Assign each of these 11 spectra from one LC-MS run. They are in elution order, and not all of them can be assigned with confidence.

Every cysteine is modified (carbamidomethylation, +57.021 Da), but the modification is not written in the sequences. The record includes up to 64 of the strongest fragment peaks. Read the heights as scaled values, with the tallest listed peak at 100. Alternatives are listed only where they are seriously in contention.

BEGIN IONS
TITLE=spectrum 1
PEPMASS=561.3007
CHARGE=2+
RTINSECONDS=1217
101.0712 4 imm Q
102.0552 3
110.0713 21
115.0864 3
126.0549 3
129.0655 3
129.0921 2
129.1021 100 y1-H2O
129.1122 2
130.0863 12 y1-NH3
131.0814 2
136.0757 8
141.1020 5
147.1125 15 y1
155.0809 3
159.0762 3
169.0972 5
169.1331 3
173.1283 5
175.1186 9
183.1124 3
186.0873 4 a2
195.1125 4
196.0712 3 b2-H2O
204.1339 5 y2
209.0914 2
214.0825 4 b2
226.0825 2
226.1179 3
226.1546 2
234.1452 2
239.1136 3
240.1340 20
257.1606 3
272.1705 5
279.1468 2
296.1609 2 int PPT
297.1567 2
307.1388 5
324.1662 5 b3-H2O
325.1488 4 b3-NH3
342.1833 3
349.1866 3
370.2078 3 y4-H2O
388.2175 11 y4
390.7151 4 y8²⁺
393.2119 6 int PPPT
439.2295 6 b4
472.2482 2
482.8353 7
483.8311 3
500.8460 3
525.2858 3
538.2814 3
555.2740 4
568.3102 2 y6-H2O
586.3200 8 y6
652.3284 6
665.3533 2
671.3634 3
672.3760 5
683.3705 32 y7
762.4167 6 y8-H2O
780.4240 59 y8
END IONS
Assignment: [Formyl]-GQKPPPTPSGK
Conf.: 85%
Not ruled out: none in contention
Monoisotopic mass: 1120.5877 Da
Source protein: FERM, ARHGEF and pleckstrin domain-containing protein 1 (FARP1, Q9Y4F1)
Species: Homo sapiens
Measured neutral mass: 1120.587 Da
Stretches of unproven order: G1-Q2, P6-T7, P8-S9

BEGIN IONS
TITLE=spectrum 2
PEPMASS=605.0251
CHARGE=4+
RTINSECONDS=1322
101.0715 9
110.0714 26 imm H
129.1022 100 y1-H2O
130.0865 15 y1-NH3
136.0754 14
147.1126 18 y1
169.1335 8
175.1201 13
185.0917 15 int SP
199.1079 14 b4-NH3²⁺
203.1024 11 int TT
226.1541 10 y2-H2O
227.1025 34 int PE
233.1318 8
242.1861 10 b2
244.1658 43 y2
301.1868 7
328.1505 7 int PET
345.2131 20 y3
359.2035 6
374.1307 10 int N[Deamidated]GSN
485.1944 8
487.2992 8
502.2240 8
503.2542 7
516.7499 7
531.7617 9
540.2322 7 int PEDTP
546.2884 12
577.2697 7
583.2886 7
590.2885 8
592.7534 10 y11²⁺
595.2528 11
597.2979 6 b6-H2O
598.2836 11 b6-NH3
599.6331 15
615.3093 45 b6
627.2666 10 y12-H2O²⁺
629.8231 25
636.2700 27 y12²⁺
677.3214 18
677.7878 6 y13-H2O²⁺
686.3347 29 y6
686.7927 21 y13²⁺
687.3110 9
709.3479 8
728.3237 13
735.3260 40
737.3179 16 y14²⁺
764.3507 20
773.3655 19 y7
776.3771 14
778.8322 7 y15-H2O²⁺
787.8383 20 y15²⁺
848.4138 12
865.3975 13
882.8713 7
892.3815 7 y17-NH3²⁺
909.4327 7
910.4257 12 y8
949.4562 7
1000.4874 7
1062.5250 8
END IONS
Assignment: IKN[Deamidated]GSNPETTTSGGCHSPEDTPK at M+2
Conf.: 75%
Not ruled out: IKNGSN[Deamidated]PETTTSGGCHSPEDTPK at M+2 (15%)
Source protein: Golgin subfamily A member 2 (GOLGA2, Q08379)
Species: Homo sapiens
Measured neutral mass: 2416.071 Da (M+2 peak)

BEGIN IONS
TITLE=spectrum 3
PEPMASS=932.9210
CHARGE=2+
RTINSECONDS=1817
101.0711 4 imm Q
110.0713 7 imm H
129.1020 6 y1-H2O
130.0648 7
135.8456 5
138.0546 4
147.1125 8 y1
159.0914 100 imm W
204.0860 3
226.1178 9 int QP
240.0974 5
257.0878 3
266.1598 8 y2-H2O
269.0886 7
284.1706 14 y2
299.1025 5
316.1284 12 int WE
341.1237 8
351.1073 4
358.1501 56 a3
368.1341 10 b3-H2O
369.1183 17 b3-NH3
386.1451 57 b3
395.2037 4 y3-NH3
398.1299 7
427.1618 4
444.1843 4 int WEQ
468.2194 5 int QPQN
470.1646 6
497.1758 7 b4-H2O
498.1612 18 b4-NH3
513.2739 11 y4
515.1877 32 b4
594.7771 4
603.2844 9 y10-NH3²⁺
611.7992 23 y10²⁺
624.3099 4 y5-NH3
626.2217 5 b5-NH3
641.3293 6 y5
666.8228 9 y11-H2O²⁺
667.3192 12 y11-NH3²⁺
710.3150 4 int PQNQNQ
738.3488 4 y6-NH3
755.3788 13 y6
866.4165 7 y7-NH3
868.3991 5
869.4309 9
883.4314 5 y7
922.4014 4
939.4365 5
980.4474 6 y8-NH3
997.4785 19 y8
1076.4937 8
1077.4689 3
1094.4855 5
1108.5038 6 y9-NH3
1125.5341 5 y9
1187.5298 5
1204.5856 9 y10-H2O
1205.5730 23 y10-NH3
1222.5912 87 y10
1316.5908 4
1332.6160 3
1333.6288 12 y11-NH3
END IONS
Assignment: [Formyl]-GNWEQPQNQNQTQHK
Conf.: 65%
Not ruled out: none in contention
Measured neutral mass: 1863.827 Da

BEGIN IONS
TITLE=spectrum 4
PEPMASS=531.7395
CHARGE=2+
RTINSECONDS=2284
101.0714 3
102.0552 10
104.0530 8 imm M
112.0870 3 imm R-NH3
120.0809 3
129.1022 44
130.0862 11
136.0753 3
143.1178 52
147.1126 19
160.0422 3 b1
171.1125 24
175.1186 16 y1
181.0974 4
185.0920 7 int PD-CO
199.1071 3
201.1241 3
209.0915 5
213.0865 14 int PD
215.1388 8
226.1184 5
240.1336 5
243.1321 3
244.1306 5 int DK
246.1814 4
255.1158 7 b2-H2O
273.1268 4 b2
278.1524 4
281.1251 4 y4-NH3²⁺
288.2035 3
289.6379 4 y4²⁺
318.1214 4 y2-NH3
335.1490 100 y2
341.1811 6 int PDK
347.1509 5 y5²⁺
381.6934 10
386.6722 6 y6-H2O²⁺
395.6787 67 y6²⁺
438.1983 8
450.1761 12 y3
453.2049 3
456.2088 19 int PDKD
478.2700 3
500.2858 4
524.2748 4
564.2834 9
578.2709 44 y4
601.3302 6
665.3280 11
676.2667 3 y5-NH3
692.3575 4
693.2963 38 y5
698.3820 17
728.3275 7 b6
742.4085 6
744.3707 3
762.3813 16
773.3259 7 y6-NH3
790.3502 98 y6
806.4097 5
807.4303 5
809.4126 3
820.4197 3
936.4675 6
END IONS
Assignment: [Formyl]-MLPDKDCR
Conf.: 80%
Not ruled out: none in contention
Measured neutral mass: 1061.464 Da

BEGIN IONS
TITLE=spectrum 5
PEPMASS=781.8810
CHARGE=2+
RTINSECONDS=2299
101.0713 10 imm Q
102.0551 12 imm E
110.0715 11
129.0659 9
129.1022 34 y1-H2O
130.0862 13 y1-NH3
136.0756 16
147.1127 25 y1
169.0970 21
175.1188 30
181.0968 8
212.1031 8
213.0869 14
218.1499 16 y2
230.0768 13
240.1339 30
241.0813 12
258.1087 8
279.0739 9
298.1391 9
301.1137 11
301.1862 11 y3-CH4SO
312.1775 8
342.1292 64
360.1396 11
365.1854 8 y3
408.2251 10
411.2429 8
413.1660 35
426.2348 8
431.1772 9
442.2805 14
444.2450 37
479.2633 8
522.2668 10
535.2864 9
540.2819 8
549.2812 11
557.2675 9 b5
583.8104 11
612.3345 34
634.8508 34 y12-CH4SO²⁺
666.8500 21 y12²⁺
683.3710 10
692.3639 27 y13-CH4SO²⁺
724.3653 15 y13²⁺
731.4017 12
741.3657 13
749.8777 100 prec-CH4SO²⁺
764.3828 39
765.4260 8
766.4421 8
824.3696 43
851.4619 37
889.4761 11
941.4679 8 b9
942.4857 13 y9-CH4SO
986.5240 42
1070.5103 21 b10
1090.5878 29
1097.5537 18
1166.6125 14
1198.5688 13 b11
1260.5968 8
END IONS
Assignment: DN[Deamidated]GIRPSSLEQM[Oxidation]AK
Conf.: 40%
Not ruled out: none in contention
Measured neutral mass: 1561.747 Da

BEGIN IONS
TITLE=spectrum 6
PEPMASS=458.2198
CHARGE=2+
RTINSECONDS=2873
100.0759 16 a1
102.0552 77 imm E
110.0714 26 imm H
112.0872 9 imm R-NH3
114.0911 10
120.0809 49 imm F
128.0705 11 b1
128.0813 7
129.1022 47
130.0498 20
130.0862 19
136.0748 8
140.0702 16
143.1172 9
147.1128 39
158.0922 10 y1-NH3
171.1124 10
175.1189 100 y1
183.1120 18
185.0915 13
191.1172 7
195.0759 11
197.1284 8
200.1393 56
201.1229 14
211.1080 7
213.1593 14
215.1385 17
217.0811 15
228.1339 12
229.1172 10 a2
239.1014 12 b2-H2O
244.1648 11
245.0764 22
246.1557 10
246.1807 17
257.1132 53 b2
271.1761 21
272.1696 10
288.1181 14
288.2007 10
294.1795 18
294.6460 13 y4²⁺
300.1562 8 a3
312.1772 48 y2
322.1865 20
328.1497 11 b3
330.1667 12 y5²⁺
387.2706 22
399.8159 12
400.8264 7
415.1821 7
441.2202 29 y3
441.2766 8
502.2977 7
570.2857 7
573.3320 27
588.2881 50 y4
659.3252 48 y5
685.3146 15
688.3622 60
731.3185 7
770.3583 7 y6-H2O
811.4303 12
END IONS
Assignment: [Formyl]-VEAFEHR
Conf.: 90%
Not ruled out: none in contention
Monoisotopic mass: 914.4246 Da
Source protein: Exosome RNA helicase MTR4 (MTREX, P42285)
Species: Homo sapiens
Measured neutral mass: 914.425 Da
Stretches of unproven order: none

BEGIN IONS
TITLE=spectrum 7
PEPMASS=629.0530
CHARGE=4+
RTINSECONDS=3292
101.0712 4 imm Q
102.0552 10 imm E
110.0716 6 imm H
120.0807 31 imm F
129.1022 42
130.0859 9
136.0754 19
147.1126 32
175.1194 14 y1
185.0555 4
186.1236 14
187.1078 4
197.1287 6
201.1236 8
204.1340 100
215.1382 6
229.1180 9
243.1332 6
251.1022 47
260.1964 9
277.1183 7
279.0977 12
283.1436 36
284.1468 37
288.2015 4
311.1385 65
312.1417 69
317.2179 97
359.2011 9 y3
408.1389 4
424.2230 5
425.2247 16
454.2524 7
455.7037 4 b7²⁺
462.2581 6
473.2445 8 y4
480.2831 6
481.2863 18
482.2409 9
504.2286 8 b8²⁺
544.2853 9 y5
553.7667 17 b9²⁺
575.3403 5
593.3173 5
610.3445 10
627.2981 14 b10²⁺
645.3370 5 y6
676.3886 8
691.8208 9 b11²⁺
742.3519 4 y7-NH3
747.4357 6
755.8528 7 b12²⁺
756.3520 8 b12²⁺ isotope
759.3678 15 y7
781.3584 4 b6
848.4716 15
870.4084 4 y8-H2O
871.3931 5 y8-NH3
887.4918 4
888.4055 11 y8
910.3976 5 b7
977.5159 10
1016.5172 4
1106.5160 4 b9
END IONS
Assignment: RKHEDDEPVFEQIENTANPSR at M+2
Conf.: 98%
Not ruled out: none in contention
Monoisotopic mass: 2510.1786 Da
Source protein: Zinc finger MYM-type protein 2 (ZMYM2, Q9UBW7)
Species: Homo sapiens
Measured neutral mass: 2512.183 Da (M+2 peak)
Stretches of unproven order: R1-D6, P19-S20

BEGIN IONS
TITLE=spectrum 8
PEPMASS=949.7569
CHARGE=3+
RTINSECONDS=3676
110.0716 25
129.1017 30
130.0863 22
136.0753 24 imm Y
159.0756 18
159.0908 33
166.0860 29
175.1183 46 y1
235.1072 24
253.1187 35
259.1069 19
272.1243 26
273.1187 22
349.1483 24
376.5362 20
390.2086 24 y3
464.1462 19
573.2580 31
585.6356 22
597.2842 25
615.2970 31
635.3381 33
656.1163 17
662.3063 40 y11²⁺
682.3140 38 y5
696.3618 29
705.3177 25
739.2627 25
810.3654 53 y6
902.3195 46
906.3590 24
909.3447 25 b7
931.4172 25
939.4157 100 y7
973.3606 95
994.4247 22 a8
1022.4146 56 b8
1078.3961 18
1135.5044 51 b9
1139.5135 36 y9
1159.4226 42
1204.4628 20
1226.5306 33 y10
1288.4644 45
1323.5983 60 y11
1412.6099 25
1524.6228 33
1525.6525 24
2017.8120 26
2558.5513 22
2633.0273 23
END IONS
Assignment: KEYEEDDILASDDPSSIEQYENTR at M+1
Conf.: 90%
Not ruled out: none in contention
Monoisotopic mass: 2845.2414 Da
Source protein: Trimethylguanosine synthase (TGS1, Q96RS0)
Species: Homo sapiens
Measured neutral mass: 2846.249 Da (M+1 peak)
Stretches of unproven order: K1-D7, A10-D13, S16-I17, Y20-E21, N22-T23

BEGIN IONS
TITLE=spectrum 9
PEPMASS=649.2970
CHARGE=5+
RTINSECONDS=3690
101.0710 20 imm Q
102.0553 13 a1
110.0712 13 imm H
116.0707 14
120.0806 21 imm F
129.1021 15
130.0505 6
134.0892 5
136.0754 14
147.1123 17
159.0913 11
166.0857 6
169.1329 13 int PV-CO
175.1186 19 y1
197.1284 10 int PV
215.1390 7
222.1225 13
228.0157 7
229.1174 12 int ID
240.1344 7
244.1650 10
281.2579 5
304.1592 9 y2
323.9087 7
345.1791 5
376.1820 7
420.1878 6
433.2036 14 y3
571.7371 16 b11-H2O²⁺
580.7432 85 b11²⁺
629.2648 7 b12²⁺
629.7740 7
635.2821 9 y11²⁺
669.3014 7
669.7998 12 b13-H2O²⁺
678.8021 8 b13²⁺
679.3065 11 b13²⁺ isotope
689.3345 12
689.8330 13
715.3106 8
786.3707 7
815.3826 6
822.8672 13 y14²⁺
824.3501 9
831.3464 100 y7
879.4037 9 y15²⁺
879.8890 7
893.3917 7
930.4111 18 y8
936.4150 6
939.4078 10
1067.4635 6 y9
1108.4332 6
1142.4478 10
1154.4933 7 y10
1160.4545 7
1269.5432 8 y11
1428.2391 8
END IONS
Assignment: ERKEDGSADGDPVQIDFIDSHVPGEDEER at M+1
Conf.: 90%
Not ruled out: none in contention
Monoisotopic mass: 3240.4443 Da
Source protein: Leucine-rich repeat and calponin homology domain-containing protein 4 (LRCH4, O75427)
Species: Homo sapiens
Measured neutral mass: 3241.449 Da (M+1 peak)
Stretches of unproven order: E1-D11, D16-I18, P23-D26

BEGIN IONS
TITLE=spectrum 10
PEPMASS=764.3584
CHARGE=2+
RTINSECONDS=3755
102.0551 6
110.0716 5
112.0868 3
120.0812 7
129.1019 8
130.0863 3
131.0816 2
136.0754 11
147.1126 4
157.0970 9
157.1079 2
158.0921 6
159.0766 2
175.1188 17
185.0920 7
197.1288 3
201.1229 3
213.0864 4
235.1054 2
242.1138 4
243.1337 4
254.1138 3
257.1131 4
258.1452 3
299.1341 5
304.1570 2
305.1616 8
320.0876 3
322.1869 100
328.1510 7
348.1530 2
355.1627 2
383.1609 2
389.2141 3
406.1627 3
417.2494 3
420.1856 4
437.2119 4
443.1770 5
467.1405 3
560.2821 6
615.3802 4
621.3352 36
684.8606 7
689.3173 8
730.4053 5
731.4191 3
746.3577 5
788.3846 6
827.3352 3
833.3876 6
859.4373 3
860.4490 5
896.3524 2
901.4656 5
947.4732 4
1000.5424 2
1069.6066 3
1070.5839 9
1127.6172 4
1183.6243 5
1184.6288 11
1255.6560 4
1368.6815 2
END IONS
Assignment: unknown
Measured neutral mass: 1526.702 Da

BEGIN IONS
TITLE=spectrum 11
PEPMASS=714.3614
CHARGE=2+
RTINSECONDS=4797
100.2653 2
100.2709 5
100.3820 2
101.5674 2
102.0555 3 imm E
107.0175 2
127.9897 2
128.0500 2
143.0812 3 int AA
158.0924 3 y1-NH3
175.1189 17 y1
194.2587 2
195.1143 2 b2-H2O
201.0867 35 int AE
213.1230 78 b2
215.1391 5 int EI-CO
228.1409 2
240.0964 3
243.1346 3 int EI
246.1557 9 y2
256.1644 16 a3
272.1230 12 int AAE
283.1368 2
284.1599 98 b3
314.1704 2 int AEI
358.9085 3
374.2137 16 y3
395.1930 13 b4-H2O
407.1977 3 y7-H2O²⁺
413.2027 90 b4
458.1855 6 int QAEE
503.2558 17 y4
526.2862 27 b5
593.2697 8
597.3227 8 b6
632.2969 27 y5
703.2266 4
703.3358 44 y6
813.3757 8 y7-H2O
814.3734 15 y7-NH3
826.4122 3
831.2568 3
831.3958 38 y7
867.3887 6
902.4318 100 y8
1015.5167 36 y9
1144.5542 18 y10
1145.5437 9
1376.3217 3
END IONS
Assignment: [Formyl]-IAAEIAQAEEQAR
Conf.: 90%
Not ruled out: none in contention
Monoisotopic mass: 1426.7052 Da
Source protein: SWI/SNF-related matrix-associated actin-dependent regulator of chromatin subfamily E member 1 (SMARCE1, Q969G3)
Species: Homo sapiens
Measured neutral mass: 1426.708 Da
Stretches of unproven order: I1-A2

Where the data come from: Taxon: Homo sapiens. Androgen-sensitive VCaP prostate cancer cells were stimulated with the synthetic androgen R1881 and treated with the AR antagonist darolutamide, and profiled by label-free proteomics at two time points. The study compares protein responses with transcript responses to androgen stimulation and AR inhibition. VCaP cells lysed in 5% SDS, trypsin digestion (S-trap), high-pH reverse phase fractionation into 6 fractions, 2 h nanoLC-MS/MS on Q Exactive Plus, label-free quantification with MaxQuant. Sample details: strain: VCaP; material: prostate cancer cell line. The protein sample was treated with trypsin for digestion. Note that the data were acquired on Q Exactive Plus with HCD fragmentation.